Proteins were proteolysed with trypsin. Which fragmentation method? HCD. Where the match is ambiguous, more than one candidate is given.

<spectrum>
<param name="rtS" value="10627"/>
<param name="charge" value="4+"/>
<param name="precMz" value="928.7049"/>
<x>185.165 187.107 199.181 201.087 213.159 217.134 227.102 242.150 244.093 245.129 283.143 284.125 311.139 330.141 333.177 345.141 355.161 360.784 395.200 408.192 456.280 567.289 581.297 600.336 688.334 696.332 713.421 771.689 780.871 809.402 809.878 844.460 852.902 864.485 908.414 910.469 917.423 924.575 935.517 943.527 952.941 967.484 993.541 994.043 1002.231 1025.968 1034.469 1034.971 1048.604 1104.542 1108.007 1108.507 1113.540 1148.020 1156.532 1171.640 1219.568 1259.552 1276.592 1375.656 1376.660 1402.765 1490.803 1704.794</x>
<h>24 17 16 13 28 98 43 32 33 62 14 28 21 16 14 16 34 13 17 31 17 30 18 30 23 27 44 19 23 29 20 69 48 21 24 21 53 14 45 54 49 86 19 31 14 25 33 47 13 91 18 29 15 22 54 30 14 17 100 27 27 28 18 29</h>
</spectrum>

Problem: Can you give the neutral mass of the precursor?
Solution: Subtract 1.00728 from the m/z and multiply the result by 4: 3710.790 Da.

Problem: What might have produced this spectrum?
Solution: VSGDKLLMVLDQTPFYAESGGQVGDHGTLETAGYR
Confidence in the match: 99%

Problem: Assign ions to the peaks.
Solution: 185.165 [internal VL-CO] | 187.107 [b2] | 201.087 [internal AE] | 213.159 [internal VL] | 217.134 [internal PF-CO] | 244.093 [internal DQ] | 245.129 [internal PF] | 283.143 [internal FY-CO] | 311.139 [internal FY] | 330.141 [internal SGGQ] | 345.141 [internal DQT] | 395.200 [y3] | 408.192 [internal PFY] | 567.289 [y5] | 600.336 [b6] | 688.334 [y13++] | 696.332 [y6] | 713.421 [b7] | 780.871 [y15++] | 844.460 [b8] | 852.902 [y17++] | 908.414 [y18-H2O++] | 910.469 [y8] | 917.423 [y18++] | 943.527 [b9] | 952.941 [y19++] | 967.484 [y9] | 1025.968 [y20-NH3++] | 1034.469 [y20++] | 1034.971 [y20++ iso1] | 1104.542 [y10] | 1108.007 [y21++] | 1108.507 [y21++ iso1] | 1148.020 [y22-NH3++] | 1156.532 [y22++] | 1171.640 [b11] | 1219.568 [y11] | 1276.592 [y12] | 1375.656 [y13] | 1376.660 [y13 iso1] | 1704.794 [y17]
Apparently also in the isolation window: LISAALEAGGVAGDGTPEQIAALVTFGEK [z=3] - 333.177 [y3] | 456.280 [b5] | 581.297 [y5] | 864.485 [y8] | 935.517 [y9] | 1048.604 [y10] | 1402.765 [y13]